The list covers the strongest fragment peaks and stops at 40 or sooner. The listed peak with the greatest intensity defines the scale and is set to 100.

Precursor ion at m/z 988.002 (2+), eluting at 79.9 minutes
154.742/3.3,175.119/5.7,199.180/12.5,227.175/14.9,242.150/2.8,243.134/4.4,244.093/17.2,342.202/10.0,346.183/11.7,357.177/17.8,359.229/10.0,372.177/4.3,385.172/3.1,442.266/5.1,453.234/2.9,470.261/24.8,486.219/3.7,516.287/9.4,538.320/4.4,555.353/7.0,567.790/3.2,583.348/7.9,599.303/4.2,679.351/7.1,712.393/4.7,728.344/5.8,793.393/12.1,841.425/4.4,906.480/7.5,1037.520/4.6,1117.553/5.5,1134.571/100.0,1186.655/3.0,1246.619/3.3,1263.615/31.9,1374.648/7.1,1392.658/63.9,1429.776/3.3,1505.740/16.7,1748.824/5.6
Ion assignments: y1 175.119; y3 346.183; y5 516.287; y6 679.351; y7 793.393; y8 906.480; y9 1037.520; y10 1134.571; y10 2+ 567.790; y11 1263.615; y12 1392.658; y13 1505.740; y15 1748.824; b2 227.175; b3 342.202; b4 470.261; b5 583.348; b6 712.393; b7 841.425; y10-NH3 1117.553; y12-H2O 1374.648; b4-NH3 453.234; a2 199.180; a4 442.266; a5 555.353; internal QI 242.150; internal IE 243.134; internal DQ 244.093; internal LDQ 357.177; internal IEE 372.177; internal DQIE 486.219
Peptide matches: {"LLDQIEEPMLNYGIGNR": "confident"}
Modifications: none | Calculated mass: 1973.9881 Da | Intensity explained: 92% | Bonds covered: 13 of 16 | Protein's organism: Paracoccus denitrificans | Precursor neutral mass: 1973.989 Da

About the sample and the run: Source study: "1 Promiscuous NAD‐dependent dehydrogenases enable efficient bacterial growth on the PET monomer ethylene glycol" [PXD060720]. The material is from Paracoccus denitrificans SD1. Experimental condition: material: cells. The digest was prepared with trypsin. Instrument: Orbitrap Exploris 480 (fragmentation by HCD).